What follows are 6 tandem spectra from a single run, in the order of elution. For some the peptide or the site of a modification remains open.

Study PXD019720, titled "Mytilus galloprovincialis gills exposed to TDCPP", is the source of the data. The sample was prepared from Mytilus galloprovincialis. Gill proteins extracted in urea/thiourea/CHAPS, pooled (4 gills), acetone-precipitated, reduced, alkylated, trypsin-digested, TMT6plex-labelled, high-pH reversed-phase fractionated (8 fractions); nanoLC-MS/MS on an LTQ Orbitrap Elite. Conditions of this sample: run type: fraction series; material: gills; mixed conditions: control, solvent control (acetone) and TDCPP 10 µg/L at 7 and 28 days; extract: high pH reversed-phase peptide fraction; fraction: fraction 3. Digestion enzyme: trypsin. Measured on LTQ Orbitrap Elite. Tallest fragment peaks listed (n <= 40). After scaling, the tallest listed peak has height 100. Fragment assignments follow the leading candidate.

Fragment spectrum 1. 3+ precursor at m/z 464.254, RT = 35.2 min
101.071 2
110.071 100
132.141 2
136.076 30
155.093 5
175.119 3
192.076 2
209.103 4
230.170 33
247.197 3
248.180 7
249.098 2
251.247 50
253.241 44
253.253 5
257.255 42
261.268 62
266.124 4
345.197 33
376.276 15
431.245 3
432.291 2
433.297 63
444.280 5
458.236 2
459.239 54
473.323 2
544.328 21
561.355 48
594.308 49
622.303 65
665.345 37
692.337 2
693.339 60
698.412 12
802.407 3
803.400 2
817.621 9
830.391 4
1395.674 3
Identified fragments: 376.276 y1, 433.297 y2, 561.355 y3, 698.412 y4, 345.197 b1, 459.239 b2, 622.303 b3, 693.339 b4, 830.391 b5, 544.328 y3-NH3, 431.245 a2, 594.308 a3, 665.345 a4, 802.407 a5, 209.103 AH internal, 266.124 HQ internal, 101.071 Q immonium, 110.071 H immonium, 136.076 Y immonium, 230.170 intact tag
Best hit: (+229.16)-N(+0.98)NYAHQGK(+229.16) (confidence 98%)

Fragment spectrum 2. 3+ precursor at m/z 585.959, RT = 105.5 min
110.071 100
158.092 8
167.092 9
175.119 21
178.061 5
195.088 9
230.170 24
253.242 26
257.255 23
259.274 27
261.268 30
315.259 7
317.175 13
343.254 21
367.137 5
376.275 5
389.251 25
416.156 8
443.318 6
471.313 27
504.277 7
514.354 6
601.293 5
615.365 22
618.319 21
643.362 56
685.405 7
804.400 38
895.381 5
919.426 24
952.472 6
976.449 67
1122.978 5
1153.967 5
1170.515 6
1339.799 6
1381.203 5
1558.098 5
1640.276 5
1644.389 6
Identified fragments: 175.119 y1, 389.251 y3, 504.277 y4, 618.319 y5, 804.400 y6, 919.426 y7, 976.449 y8, 343.254 b1, 471.313 b2, 643.362 b4, 952.472 b7, 158.092 y1-NH3, 601.293 y5-NH3, 315.259 a1, 443.318 a2, 615.365 a4, 167.092 GH-CO internal, 195.088 GH internal, 367.137 N(+0.98)GHG internal, 416.156 DWN internal, 110.071 H immonium, 230.170 intact tag
Best hit: (+229.16)-LQN(+0.98)GHGDWNDLTR (confidence 90%)

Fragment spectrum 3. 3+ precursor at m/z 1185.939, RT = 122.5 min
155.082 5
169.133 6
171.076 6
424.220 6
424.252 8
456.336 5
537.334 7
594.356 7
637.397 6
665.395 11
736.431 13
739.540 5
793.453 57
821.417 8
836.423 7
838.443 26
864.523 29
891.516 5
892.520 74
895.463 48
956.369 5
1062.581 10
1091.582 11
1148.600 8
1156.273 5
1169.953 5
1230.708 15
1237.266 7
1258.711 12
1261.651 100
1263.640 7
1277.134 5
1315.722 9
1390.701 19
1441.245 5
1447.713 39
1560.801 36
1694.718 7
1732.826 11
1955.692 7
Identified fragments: 838.443 y8, 895.463 y9, 1091.582 y11, 1148.600 y12, 1261.651 y13, 1390.701 y14, 1447.713 y15, 1560.801 y16, 1732.826 y18, 424.252 b2, 537.334 b3, 594.356 b4, 665.395 b5, 736.431 b6, 793.453 b7, 892.520 b8, 1062.581 b10, 1258.711 b12, 1315.722 b13, 821.417 y8-NH3, 637.397 a5, 864.523 a8, 1230.708 a12, 155.082 GP internal, 171.076 P(+15.99)G internal, 424.220 P(+15.99)GPVG internal
Best hit: (+229.16)-GHLGAAGVP(+15.99)GPVGPEGPQGDIGEP(+15.99)GPVGPP(+15.99)GELGPR (confidence 65%)

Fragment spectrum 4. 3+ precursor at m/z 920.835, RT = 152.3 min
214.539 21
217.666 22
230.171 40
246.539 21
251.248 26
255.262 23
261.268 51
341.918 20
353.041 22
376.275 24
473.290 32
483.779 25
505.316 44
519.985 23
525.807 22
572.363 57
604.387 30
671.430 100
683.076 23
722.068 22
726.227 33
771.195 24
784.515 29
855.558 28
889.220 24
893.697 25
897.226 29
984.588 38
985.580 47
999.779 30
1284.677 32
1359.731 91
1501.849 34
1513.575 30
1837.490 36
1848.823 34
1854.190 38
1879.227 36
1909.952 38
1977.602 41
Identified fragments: 376.275 y1, 505.316 y2, 604.387 y3, 1359.731 y10, 473.290 b2, 572.363 b3, 671.430 b4, 784.515 b5, 855.558 b6, 984.588 b7, 230.171 intact tag
Best hit: K(+229.16)DVVIAEC(+57.02)GSLPVDEPFAVEK(+229.16) (confidence 98%)

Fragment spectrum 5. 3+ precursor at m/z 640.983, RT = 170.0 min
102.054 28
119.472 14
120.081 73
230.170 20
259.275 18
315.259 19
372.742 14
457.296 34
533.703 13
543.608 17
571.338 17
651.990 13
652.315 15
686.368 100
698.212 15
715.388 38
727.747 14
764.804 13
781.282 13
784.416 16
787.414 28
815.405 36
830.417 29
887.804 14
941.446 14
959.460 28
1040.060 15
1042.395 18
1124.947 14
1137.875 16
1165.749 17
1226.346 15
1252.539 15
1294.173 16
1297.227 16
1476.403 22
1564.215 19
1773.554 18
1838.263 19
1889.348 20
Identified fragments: 715.388 y6, 830.417 y7, 959.460 y8, 457.296 b2, 571.338 b3, 686.368 b4, 815.405 b5, 941.446 y8-H2O, 315.259 a1, 787.414 a5, 102.054 E immonium, 120.081 F immonium, 230.170 intact tag
Best hit: (+229.16)-INNDEFEDLT(-18.01)NVMR (confidence 80%)

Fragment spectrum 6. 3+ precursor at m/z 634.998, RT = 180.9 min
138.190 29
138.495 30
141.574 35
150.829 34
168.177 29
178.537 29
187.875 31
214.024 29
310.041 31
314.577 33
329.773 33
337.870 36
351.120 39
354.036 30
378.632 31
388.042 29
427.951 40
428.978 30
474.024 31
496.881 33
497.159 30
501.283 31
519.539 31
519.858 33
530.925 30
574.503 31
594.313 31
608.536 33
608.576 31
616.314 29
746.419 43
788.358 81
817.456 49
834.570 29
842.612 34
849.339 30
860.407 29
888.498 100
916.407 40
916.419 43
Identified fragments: 746.419 y6, 817.456 y7, 888.498 y8, 501.283 b3, 616.314 b4, 788.358 b6, 916.419 b8
Best hit: (+229.16)-GVDDN(+0.98)GAGVAAMLEVVR (confidence 60%)